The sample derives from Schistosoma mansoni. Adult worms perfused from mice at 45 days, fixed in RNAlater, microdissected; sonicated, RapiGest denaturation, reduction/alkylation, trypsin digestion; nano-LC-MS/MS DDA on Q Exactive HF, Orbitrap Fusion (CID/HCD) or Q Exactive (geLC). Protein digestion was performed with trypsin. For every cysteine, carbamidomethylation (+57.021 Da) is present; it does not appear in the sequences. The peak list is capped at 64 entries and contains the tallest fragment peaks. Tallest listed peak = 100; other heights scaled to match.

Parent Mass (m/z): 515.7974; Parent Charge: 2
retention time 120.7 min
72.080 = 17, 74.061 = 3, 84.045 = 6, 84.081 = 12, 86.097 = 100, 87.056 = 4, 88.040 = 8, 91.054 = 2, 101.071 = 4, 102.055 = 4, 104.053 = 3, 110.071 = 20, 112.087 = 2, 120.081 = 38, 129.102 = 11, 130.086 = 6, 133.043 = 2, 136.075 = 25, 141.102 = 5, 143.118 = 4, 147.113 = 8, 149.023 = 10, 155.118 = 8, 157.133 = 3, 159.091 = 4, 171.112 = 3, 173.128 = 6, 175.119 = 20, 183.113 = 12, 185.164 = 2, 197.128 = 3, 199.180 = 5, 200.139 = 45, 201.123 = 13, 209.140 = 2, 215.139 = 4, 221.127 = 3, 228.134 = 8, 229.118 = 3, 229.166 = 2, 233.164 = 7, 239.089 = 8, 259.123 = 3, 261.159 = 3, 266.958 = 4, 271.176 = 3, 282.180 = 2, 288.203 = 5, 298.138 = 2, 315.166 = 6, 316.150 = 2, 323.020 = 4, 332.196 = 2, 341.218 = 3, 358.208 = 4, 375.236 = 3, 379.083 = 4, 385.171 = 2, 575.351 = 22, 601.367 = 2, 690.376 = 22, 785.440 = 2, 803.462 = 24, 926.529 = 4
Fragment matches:
86.097,immonium L/I
87.056,a1
88.040,immonium D
112.087,immonium R-NH3
173.128,SL-CO internal
175.119,y1
183.113,SL-H2O internal
200.139,a2
201.123,SL internal
228.134,b2
229.118,LD internal
271.176,y2-NH3
288.203,y2
298.138,LDS-H2O internal
316.150,LDS internal
341.218,b3
358.208,y3-NH3
375.236,y3
575.351,y5
690.376,y6
803.462,y7
Interpretation: NLLDSLSIR (prob. 85%); or NIIDSISIR (prob. 15%)
I/L variants: identical fragment masses.
Modified residues: none; Theoretical neutral mass: 1029.5819 Da; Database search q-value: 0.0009; Neutral mass: 1029.580 Da; Order not shown by the fragments: N1-L2, S5-L6